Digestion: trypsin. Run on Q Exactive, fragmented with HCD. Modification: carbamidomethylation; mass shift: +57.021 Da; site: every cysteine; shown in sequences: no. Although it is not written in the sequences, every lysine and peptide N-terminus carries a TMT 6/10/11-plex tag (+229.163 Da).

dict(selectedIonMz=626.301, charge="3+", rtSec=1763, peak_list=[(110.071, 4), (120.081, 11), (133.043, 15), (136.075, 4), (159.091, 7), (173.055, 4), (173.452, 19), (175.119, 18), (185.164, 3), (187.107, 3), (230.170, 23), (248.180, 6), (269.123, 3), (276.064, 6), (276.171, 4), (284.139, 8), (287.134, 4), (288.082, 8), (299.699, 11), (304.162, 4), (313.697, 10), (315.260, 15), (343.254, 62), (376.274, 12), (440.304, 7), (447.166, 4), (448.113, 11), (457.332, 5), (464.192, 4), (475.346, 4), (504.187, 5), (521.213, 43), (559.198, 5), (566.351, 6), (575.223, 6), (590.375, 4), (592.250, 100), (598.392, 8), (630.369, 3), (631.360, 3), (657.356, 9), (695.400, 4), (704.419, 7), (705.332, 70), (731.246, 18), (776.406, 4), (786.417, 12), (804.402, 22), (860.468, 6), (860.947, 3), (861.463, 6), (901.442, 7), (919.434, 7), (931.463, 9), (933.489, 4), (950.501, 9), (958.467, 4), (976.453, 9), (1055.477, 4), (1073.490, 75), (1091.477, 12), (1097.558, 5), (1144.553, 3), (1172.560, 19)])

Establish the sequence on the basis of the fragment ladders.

Precursor record: m/z 626.301 | charge 3+ | neutral mass 1875.881 Da.

y series (read from the C-terminus; start 19.018, water plus a proton):
y1 175.119: +156.101 = R
y2 304.162: +129.043 = E
y3 464.192: +160.030 = C(+57.02)
y4 521.213: +57.021 = G
y5 592.250: +71.037 = A
y6 705.332: +113.082 = L/I
y7 804.402: +99.070 = V
y8 919.434: +115.032 = D
y9 976.453: +57.019 = G
y10 1091.477: +115.024 = D
The last y ion falls 785.41 short of MH+, which corresponds to a gap, left open

b series, read from the N-terminus, beginning at a proton (1.007):
b1 343.254: +342.247 = L/I with the terminal +229.16
b2 440.304: +97.050 = P
b4 786.417: +346.113 = a mass that would fit C(+57.02) + W
b5 901.442: +115.025 = D
b6 958.467: +57.025 = G
b7 1073.490: +115.023 = D
b8 1172.560: +99.070 = V

Reading, N- to C-terminus: LP(346.113 Da)DGDVLAGCER (unresolved stretches are given as masses). Read L as L or I.

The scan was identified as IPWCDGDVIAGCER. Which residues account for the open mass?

- WC[Carbamidomethyl]: calculated 346.110, observed 346.113
Total: 1875.881 Da calculated, 1875.881 Da from the precursor.

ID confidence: confident, 99%
Labelled peaks:
mz,ion
592.250,y(5)
1073.490,b(7)
705.332,y(6)
343.254,b(1)
521.213,y(4)
230.170,tag ion
804.402,y(7)
1172.560,b(8)
175.119,y(1)
731.246,internal-PWCDGD
315.260,a(1)
133.043,Imm-C(cam)
786.417,b(4)
1091.477,y(10)
448.113,internal-CDGD
976.453,y(9)
598.392,a(3)
288.082,internal-DGD
284.139,internal-PW
440.304,b(2)
901.442,b(5)
919.434,y(8)
159.091,Imm-W
276.064,internal-CD
575.223,y(5)-17
559.198,internal-PWCD
504.187,y(4)-17
464.192,y(3)
958.467,b(6)
1055.477,b(7)-18
287.134,y(2)-17
173.055,internal-DG
447.166,y(3)-17
304.162,y(2)